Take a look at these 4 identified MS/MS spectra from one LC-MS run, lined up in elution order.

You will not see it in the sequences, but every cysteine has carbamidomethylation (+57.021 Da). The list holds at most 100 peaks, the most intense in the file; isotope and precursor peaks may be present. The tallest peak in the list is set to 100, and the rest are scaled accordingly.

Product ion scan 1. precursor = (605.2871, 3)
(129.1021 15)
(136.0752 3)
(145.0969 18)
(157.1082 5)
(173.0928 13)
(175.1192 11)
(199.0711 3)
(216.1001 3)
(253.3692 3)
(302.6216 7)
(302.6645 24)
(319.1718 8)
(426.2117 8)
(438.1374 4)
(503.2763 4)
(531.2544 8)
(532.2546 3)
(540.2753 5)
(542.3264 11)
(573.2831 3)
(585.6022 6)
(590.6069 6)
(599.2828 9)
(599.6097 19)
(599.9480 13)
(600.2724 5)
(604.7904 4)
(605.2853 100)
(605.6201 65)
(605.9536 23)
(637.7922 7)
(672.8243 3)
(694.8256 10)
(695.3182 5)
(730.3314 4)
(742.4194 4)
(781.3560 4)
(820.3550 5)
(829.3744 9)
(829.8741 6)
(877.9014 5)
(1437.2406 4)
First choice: RPGDSSTTSNRDTTYR
How sure: 0.90
Other possibilities: -
Error: +2.4 ppm
What each peak is: immonium Y (136.0752), y1-H2O (157.1082), y1 (175.1192), b4 (426.2117), y4 (540.2753), precursor-H2O+++ (599.2828), precursor-NH3+++ (599.6097), precursor-NH3+++ isotope (599.9480), b6 (600.2724), precursor+++ (605.2853), precursor+++ isotope (605.6201), precursor+++ 2nd isotope (605.9536), b12++ (637.7922), y12++ (694.8256), b14-NH3++ (730.3314), b15++ (820.3550), y15++ (829.3744), y15++ isotope (829.8741)

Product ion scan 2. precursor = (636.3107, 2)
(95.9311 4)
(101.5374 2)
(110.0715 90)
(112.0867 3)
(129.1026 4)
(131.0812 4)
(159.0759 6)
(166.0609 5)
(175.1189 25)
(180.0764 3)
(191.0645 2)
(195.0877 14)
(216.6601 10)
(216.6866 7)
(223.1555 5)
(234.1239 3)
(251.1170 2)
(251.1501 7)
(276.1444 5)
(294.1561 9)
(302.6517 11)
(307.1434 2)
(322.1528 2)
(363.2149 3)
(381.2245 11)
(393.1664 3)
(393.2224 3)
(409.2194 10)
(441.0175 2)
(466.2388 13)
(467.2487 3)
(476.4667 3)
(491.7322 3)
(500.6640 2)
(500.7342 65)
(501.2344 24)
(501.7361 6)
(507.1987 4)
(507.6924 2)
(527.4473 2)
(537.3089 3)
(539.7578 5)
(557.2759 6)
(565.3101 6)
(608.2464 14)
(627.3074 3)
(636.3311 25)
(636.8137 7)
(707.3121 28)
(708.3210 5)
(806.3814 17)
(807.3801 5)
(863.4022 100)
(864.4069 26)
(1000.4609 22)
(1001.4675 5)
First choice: SAIHGVVTCGDR
How sure: 0.99
Other possibilities: -
Error: -1.5 ppm
What each peak is: immonium H (110.0715), immonium R-NH3 (112.0867), a2 (131.0812), b2 (159.0759), y1 (175.1189), internal HG (195.0877), internal IH-CO (223.1555), internal IH (251.1501), internal HGV (294.1561), a4 (381.2245), internal HGVV (393.2224), b4 (409.2194), b5 (466.2388), y9-H2O++ (491.7322), y9++ (500.7342), y9++ isotope (501.2344), y9++ 2nd isotope (501.7361), y4 (507.1987), y10++ (557.2759), b6 (565.3101), y5 (608.2464), precursor-H2O++ (627.3074), y6 (707.3121), y6 isotope (708.3210), y7 (806.3814), y7 isotope (807.3801), y8 (863.4022), y8 isotope (864.4069), y9 (1000.4609), y9 isotope (1001.4675)

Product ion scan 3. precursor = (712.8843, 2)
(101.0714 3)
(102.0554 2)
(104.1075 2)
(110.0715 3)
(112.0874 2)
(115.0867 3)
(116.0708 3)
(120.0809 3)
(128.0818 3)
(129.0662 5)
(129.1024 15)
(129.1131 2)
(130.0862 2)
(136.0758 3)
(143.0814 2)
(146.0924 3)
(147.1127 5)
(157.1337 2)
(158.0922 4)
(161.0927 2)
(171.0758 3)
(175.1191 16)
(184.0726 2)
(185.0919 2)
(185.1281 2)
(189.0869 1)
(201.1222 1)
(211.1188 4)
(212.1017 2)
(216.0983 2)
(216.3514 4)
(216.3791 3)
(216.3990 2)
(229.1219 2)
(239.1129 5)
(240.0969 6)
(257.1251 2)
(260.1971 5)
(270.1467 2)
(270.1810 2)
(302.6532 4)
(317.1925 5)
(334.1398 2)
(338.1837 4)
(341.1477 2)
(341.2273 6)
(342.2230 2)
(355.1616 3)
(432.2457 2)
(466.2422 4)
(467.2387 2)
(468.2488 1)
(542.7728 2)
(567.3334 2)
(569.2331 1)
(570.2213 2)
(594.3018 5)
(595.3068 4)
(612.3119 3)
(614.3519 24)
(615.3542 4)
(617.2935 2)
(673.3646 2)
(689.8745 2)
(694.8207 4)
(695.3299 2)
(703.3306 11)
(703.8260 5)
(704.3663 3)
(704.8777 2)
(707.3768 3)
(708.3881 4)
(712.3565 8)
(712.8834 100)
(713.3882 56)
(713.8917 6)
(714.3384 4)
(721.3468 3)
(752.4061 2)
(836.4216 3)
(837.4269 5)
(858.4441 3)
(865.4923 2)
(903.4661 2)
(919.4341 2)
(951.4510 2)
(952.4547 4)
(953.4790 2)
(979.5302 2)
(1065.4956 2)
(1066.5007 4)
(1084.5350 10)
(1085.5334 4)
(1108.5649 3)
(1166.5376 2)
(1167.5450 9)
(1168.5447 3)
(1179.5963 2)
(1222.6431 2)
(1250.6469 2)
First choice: LARPENALNEAAR
How sure: 0.99
Other possibilities: -
Error: +0.6 ppm
What each peak is: immonium E (102.0554), immonium R-NH3 (112.0874), immonium R (129.1131), a2 (157.1337), y1-NH3 (158.0922), y1 (175.1191), b2 (185.1281), y3 (317.1925), internal PEN (341.1477), b3 (341.2273), y10++ (542.7728), b5 (567.3334), y11-NH3++ (612.3119), y6 (673.3646), precursor-NH3++ (704.3663), precursor++ (712.8834), precursor++ isotope (713.3882), precursor++ 2nd isotope (713.8917), b7 (752.4061), y8 (858.4441), b8 (865.4923), b9 (979.5302), y10 (1084.5350), y10 isotope (1085.5334), b10 (1108.5649), b11 (1179.5963), y11-H2O (1222.6431), b12 (1250.6469)
Looks chimeric with: QQTNDELQQYR/2 at m/z 711.83, with b2 (257.1251), y2 (338.1837), y3 (466.2422), y4 (594.3018), y6 (836.4216), y7 (951.4510), y8 (1065.4956), y9 (1166.5376)

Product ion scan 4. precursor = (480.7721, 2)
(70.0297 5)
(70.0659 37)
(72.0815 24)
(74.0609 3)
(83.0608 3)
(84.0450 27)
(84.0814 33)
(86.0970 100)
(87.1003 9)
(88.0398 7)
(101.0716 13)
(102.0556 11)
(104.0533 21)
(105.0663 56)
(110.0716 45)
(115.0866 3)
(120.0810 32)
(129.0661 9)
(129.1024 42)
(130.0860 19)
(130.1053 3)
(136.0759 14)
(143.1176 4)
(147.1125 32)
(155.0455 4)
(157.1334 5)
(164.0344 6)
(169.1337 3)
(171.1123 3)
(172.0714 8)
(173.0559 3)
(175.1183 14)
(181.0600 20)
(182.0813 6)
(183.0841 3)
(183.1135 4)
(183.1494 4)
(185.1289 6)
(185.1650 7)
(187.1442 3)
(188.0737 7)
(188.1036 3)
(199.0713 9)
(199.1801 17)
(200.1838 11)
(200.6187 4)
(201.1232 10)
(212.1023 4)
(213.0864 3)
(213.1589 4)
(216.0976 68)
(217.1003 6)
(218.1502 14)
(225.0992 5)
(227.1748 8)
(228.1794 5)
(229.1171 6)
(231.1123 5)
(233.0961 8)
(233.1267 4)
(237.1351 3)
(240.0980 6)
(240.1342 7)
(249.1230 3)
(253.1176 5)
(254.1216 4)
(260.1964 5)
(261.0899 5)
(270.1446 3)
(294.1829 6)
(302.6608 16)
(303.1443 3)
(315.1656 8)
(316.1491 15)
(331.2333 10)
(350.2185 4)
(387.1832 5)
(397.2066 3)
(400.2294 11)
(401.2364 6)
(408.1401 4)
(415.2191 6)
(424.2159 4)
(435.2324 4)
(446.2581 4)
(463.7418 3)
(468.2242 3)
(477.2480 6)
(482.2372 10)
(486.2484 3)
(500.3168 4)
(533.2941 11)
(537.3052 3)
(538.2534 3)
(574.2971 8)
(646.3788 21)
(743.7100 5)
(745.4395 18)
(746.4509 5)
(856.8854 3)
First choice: SQVLSDLAK
How sure: 0.99
Other possibilities: -
Error: +0.9 ppm
What each peak is: immonium V (72.0815), immonium Q-NH3 (84.0450), immonium K-NH3 (84.0814), immonium L/I (86.0970), immonium L/I isotope (87.1003), immonium D (88.0398), immonium Q (101.0716), y1-H2O (129.1024), y1-NH3 (130.0860), y1-H2O isotope (130.1053), y1 (147.1125), a2 (188.1036), b2-NH3 (199.0713), y2-NH3 (201.1232), b2 (216.0976), b2 isotope (217.1003), y2 (218.1502), b3 (315.1656), internal LSD (316.1491), y3 (331.2333), internal VLSD (415.2191), y4 (446.2581), y5 (533.2941), y6 (646.3788), y7 (745.4395)

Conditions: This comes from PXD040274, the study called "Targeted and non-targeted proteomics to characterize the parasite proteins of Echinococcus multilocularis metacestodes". Sample: Echinococcus multilocularis. The sample: material: metacestode vesicle tissue; method: nanoLC C18, Q Exactive, data-dependent label-free. enzyme=trypsin. Peptides were fragmented with HCD.